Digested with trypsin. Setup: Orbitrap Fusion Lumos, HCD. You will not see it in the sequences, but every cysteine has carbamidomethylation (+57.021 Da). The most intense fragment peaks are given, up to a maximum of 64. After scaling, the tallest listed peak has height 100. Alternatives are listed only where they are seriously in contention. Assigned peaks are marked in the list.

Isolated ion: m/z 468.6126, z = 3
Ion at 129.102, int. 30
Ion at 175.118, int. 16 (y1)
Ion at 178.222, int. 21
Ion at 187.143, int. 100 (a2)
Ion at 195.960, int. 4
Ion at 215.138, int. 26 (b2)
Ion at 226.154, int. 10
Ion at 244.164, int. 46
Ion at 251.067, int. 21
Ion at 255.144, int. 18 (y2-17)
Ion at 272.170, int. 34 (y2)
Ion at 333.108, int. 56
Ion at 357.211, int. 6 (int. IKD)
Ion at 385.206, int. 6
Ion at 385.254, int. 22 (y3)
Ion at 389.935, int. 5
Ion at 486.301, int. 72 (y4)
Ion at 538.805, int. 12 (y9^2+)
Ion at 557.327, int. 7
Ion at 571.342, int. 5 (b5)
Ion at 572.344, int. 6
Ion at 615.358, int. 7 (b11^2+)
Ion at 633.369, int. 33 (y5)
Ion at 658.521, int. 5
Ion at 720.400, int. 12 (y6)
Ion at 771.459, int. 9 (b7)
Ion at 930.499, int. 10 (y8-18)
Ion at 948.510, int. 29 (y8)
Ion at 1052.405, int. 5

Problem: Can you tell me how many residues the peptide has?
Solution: Residue count: 12.

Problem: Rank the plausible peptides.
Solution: TLIKDLSFTLPR
Chance of being right: 0.99
Lower-ranked matches: none close

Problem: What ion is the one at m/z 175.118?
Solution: At m/z 175.118 the ion is y1, which denotes the last residue (R), charge 1+.

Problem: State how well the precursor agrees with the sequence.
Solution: The deviation from the calculated m/z of 468.6134 is -1.7 ppm.